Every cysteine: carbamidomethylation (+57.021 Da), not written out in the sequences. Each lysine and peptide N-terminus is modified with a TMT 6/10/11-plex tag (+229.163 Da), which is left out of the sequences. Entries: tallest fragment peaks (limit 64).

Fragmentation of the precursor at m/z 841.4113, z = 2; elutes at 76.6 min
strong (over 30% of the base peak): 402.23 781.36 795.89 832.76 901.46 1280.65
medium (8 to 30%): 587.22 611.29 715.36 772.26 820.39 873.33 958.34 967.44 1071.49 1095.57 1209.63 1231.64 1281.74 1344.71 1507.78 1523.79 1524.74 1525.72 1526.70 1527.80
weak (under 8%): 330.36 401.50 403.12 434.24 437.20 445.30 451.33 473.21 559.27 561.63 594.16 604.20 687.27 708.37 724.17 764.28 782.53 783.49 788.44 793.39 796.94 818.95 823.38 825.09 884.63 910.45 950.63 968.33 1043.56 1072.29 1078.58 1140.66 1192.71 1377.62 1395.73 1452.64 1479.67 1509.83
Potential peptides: {"GDANQGEGICLYR": "99%"}
Precursor mass error: -0.7 ppm
Matched intensity: 73%
Cleavages seen: 12 of 12
Protein match: Profilin (PAPYR_8254, A0ABQ8UGI4)
Location: 83-95
Order not shown by the fragments: none
Fragment annotation: b2 402.23, b2 iso1 403.12, y3-NH3 434.24, a3 445.30, y3 451.33, b3 473.21, a4 559.27, b4 587.22, y4 611.29, a5 687.27, b5 715.36, b6 772.26, y6 781.36, y6 iso1 782.53, prec-H2O 2+ 832.76, b7 901.46, y7 910.45, b8 958.34, y8 967.44, y8 iso1 968.33, a9 1043.56, b9 1071.49, b9 iso1 1072.29, y9-NH3 1078.58, y9 1095.57, y10 1209.63, b10 1231.64, y11 1280.65, y11 iso1 1281.74, b11 1344.71, y12-H2O 1377.62, y12 1395.73, a12 1479.67, b12 1507.78

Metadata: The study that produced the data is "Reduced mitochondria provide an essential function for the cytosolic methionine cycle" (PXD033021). Taxon: Paratrimastix pyriformis. The proteins underwent trypsin digestion. These are CID spectra acquired on Orbitrap Fusion. Fragment m/z values are accurate only to about 0.5.